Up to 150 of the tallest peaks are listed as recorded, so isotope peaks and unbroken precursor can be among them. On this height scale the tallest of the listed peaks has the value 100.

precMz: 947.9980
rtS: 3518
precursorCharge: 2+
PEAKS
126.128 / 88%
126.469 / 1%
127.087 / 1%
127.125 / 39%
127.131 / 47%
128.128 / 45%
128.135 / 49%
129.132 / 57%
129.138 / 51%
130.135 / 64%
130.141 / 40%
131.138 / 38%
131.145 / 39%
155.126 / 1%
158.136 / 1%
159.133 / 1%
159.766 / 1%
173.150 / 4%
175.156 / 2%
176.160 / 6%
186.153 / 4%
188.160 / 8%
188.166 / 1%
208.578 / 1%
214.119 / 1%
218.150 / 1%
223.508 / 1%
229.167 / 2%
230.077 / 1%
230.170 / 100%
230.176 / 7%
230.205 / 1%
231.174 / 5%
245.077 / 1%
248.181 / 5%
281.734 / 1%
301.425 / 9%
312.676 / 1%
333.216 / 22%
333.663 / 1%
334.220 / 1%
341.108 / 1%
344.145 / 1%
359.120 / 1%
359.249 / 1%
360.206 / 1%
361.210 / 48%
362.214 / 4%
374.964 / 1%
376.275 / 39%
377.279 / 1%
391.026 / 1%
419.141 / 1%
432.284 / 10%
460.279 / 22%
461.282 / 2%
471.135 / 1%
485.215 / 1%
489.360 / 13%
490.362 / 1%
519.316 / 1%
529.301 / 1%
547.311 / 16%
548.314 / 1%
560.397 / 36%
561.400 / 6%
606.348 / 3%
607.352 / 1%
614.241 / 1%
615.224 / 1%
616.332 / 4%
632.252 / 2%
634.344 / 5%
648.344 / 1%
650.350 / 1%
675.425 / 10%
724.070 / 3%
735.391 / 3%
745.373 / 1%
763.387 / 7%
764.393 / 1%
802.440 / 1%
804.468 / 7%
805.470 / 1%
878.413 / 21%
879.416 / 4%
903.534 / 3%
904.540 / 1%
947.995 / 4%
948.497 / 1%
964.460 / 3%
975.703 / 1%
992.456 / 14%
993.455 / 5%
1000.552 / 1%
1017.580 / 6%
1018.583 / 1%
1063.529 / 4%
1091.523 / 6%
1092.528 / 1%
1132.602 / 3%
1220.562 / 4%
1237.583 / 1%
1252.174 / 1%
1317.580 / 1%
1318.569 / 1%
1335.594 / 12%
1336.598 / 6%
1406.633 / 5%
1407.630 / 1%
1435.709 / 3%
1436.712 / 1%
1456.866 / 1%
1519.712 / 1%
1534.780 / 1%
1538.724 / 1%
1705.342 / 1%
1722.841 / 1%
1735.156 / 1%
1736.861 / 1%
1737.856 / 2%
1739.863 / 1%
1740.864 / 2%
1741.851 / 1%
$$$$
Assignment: (tmt)-MVSSEDNVEDALK(tmt)
How sure: 0.99
Calculated mass: 1893.9759 Da
Error: +2.9 ppm
Intensity explained: 93%
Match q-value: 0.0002
Stretches of unproven order: none
Peak labels:
376.275 → y1
489.360 → y2
560.397 → y3
675.425 → y4
804.468 → y5
903.534 → y6
1017.580 → y7
1132.602 → y8
1435.709 → y11
1534.780 → y12
361.210 → b1
460.279 → b2
547.311 → b3
634.344 → b4
763.387 → b5
878.413 → b6
992.456 → b7
1091.523 → b8
1220.562 → b9
1335.594 → b10
1406.633 → b11
1519.712 → b12
359.249 → y1-NH3
1000.552 → y7-NH3
529.301 → b3-H2O
616.332 → b4-H2O
745.373 → b5-H2O
1317.580 → b10-H2O
1318.569 → b10-NH3
333.216 → a1
432.284 → a2
519.316 → a3
606.348 → a4
735.391 → a5
964.460 → a7
1063.529 → a8
947.995 → precursor++
214.119 → int NV
230.077 → int DN
245.077 → int ED
341.108 → int EDN-H2O
344.145 → int VED
359.120 → int EDN
419.141 → int SSED
230.170 → intact tag
126.128 → tag reporter
127.125 → tag reporter
127.131 → tag reporter
128.128 → tag reporter
128.135 → tag reporter
129.132 → tag reporter
129.138 → tag reporter
130.135 → tag reporter
130.141 → tag reporter
131.138 → tag reporter
131.145 → tag reporter
231.174 → intact tag M+1
334.220 → a1 M+1
362.214 → b1 M+1
377.279 → y1 M+1
461.282 → b2 M+1
490.362 → y2 M+1
548.314 → b3 M+1
561.400 → y3 M+1
607.352 → a4 M+1
764.393 → b5 M+1
805.470 → y5 M+1
879.416 → b6 M+1
904.540 → y6 M+1
948.497 → precursor++ M+1
993.455 → b7 M+1
1018.583 → y7 M+1
1092.528 → b8 M+1
1336.598 → b10 M+1
1407.630 → b11 M+1
1436.712 → y11 M+1

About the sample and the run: The material is from Mus musculus. Sample details: run type: fraction series; material: hippocampus; time: 12 months of age; extract: RIPA-insoluble fraction (8 M urea, 2% SDS); tmt mix: wild type and N40K transgenic; fraction: 30. Enzymatic digestion was performed using trypsin. The instrument was Q Exactive HF, and the fragmentation method was HCD.